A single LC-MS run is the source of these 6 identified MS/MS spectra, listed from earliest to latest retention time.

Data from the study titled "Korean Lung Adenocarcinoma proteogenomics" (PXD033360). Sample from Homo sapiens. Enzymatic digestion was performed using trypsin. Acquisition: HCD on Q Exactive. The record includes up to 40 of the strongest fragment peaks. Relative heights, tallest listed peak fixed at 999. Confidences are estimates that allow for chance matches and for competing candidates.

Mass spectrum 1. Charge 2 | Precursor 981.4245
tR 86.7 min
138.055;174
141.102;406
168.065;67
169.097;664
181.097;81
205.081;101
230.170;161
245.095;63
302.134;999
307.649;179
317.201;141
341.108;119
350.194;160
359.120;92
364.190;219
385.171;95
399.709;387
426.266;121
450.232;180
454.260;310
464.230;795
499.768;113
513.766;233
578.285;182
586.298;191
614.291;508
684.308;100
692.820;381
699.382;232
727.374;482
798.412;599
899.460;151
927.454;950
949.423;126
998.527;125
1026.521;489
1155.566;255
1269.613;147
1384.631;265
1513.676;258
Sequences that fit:
1) [+229.1629]-SHC[+57.0215]IAEVENDEM[+15.9949]PAD (confidence 99%)
Theoretical neutral mass: 1960.8345 Da
Cleavage: one end was not made by the enzyme
Stretches of unproven order: A14-D15
Ion assignments: 141.102 -> PA-CO internal, 169.097 -> PA internal, 205.081 -> y2, 230.170 -> tag ion, 245.095 -> M[+15.9949]P internal, 302.134 -> y3, 317.201 -> b1, 341.108 -> END-H2O internal, 359.120 -> END internal, 385.171 -> y4-CH4SO, 426.266 -> a2, 454.260 -> b2, 513.766 -> b7++, 578.285 -> b8++, 586.298 -> a3, 614.291 -> b3, 684.308 -> b10-NH3++, 692.820 -> b10++, 699.382 -> a4, 727.374 -> b4, 798.412 -> b5, 899.460 -> a6, 927.454 -> b6, 949.423 -> precursor-CH4SO++, 998.527 -> a7, 1026.521 -> b7, 1155.566 -> b8, 1269.613 -> b9, 1384.631 -> b10, 1513.676 -> b11

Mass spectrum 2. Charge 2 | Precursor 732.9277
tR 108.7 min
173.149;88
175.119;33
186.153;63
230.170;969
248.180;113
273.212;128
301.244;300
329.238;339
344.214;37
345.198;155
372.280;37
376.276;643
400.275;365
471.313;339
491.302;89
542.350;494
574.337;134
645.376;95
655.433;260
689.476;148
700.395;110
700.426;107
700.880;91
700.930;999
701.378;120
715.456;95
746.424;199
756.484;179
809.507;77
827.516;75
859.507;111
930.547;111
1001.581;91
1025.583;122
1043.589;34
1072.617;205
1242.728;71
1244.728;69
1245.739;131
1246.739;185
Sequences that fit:
1) [+229.1629]-VAAALTAM[+15.9949]DK[+229.1629] (confidence 99%)
Theoretical neutral mass: 1463.8423 Da
Stretches of unproven order: none
Ion assignments: 230.170 -> tag ion, 301.244 -> a1, 329.238 -> b1, 372.280 -> a2, 376.276 -> y1, 400.275 -> b2, 471.313 -> b3, 491.302 -> y2, 542.350 -> b4, 574.337 -> y3-CH4SO, 645.376 -> y4-CH4SO, 655.433 -> b5, 700.930 -> precursor-CH4SO++, 746.424 -> y5-CH4SO, 756.484 -> b6, 809.507 -> b7-H2O, 827.516 -> b7, 859.507 -> y6-CH4SO, 930.547 -> y7-CH4SO, 1001.581 -> y8-CH4SO, 1025.583 -> b9-CH4SO, 1072.617 -> y9-CH4SO

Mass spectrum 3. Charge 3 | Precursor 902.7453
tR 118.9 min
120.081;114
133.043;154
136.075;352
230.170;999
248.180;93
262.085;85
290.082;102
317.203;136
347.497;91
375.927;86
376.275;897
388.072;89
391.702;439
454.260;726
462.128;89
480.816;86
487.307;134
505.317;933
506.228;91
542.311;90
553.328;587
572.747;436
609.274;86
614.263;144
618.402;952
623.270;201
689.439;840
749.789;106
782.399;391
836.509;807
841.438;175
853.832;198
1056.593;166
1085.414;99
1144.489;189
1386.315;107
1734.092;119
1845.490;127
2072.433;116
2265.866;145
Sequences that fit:
1) [+229.1629]-SHVGGDSC[+57.0215]DTC[+57.0215]EDGYFALEK[+229.1629] selected as M+1 (confidence 99%)
Theoretical neutral mass: 2704.2151 Da
Stretches of unproven order: G4-D6, S7-D9, C11-D13
Ion assignments: 120.081 -> F immonium, 133.043 -> C(cam) immonium, 136.075 -> Y immonium, 230.170 -> tag ion, 262.085 -> TC[+57.0215] internal, 290.082 -> C[+57.0215]E internal, 317.203 -> b1, 376.275 -> y1, 391.702 -> b6++, 454.260 -> b2, 462.128 -> C[+57.0215]EDG internal, 487.307 -> y2-H2O, 505.317 -> y2, 506.228 -> b8-H2O++, 553.328 -> b3, 572.747 -> b9++, 614.263 -> b10-H2O++, 618.402 -> y3, 623.270 -> b10++, 689.439 -> y4, 782.399 -> b6, 836.509 -> y5, 853.832 -> b14++, 1056.593 -> y7, 1144.489 -> b9

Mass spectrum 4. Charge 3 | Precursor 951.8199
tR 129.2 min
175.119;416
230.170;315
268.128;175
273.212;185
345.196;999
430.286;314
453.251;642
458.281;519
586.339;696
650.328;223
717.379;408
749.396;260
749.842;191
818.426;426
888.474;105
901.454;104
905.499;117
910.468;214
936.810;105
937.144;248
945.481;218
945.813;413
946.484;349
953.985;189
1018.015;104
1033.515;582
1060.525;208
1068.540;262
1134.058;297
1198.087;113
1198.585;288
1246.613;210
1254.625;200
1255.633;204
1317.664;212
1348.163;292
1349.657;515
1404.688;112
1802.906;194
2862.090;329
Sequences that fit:
1) [+229.1629]-DIQMTQSPSTLSASVGDRVTITC[+57.0215]R selected as M+1 (confidence 90%)
Theoretical neutral mass: 2851.4371 Da
Stretches of unproven order: P8-D17, T20-C23
Ion assignments: 175.119 -> y1, 230.170 -> tag ion, 345.196 -> b1, 430.286 -> a2, 453.251 -> y7++, 458.281 -> b2, 586.339 -> b3, 650.328 -> y5, 717.379 -> b4, 749.396 -> y6, 818.426 -> b5, 888.474 -> y7-NH3, 905.499 -> y7, 910.468 -> y17++, 945.481 -> precursor-H2O+++, 945.813 -> precursor-NH3+++, 946.484 -> b6, 953.985 -> y18++, 1018.015 -> y19++, 1033.515 -> b7, 1060.525 -> y9-NH3, 1068.540 -> y20++, 1134.058 -> y21++, 1198.087 -> y22++, 1198.585 -> y22++ 13C, 1246.613 -> y11-NH3, 1254.625 -> y23++, 1317.664 -> y12-NH3, 1404.688 -> y13-NH3, 1802.906 -> y17-NH3

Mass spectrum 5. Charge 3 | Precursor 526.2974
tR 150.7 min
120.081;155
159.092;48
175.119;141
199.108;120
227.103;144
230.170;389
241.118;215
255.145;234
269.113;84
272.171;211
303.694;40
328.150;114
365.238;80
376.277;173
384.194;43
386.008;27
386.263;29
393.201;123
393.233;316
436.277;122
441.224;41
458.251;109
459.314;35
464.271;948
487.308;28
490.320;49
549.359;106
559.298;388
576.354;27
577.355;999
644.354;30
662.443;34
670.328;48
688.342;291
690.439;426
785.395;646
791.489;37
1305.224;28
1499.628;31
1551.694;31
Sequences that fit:
1) [+229.1629]-YAILTPETWPR selected as M+1 (confidence 99%)
Theoretical neutral mass: 1574.8660 Da
Stretches of unproven order: none
Ion assignments: 159.092 -> W immonium, 175.119 -> y1, 199.108 -> TP internal, 227.103 -> PE internal, 230.170 -> tag ion, 255.145 -> y2-NH3, 272.171 -> y2, 328.150 -> TPE internal, 365.238 -> a1, 384.194 -> y6-H2O++, 393.201 -> y6++, 393.233 -> b1, 436.277 -> a2, 441.224 -> y3-NH3, 458.251 -> y3, 464.271 -> b2, 549.359 -> a3, 559.298 -> y4, 577.355 -> b3, 662.443 -> a4, 670.328 -> y5-H2O, 688.342 -> y5, 690.439 -> b4, 785.395 -> y6, 791.489 -> b5

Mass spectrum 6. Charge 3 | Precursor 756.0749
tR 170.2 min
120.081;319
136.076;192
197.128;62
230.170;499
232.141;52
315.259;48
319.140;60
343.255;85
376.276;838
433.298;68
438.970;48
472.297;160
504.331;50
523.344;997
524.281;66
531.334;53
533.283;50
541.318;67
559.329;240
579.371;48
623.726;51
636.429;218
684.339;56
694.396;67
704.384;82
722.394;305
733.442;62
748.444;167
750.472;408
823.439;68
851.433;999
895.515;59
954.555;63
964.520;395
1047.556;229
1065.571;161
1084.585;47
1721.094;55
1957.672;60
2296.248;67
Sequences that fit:
1) [+229.1629]-LESYEITMNGFNLFK[+229.1629] selected as M+2 (confidence 99%)
Theoretical neutral mass: 2263.1964 Da
Stretches of unproven order: M8-N9, G10-F11
Ion assignments: 120.081 -> F immonium, 136.076 -> Y immonium, 230.170 -> tag ion, 315.259 -> a1, 319.140 -> NGF internal, 343.255 -> b1, 376.276 -> y1, 472.297 -> b2, 523.344 -> y2, 531.334 -> a3, 541.318 -> b3-H2O, 559.329 -> b3, 636.429 -> y3, 694.396 -> a4, 704.384 -> b4-H2O, 722.394 -> b4, 733.442 -> y4-NH3, 750.472 -> y4, 823.439 -> a5, 851.433 -> b5, 954.555 -> y6, 964.520 -> b6, 1047.556 -> b7-H2O, 1065.571 -> b7